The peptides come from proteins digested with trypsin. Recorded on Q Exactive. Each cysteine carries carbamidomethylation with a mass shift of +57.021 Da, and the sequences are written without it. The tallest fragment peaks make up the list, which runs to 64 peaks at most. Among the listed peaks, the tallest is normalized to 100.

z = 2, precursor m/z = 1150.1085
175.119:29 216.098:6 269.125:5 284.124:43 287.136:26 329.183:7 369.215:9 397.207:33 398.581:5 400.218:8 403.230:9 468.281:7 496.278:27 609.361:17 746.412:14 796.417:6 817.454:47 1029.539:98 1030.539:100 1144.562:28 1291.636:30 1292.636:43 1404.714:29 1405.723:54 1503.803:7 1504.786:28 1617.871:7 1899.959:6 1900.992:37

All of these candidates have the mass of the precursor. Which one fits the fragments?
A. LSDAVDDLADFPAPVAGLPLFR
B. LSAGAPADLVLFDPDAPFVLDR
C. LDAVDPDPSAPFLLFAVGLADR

Answer: B, LSAGAPADLVLFDPDAPFVLDR. Totals of matched b and y ions: 1 for A, 13 for B and 2 for C.

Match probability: 90%
Fragment assignments: 175.119 y1; 216.098 internal SAG; 284.124 internal PAD; 287.136 internal SAGA; 329.183 b4; 397.207 internal PADL; 400.218 b5; 403.230 y3; 496.278 internal PADLV; 609.361 internal PADLVL; 746.412 y6; 796.417 b9; 817.454 y7; 1029.539 y9; 1030.539 y9 13C; 1144.562 y10; 1291.636 y11; 1292.636 y11 13C; 1404.714 y12; 1503.803 y13; 1899.959 y17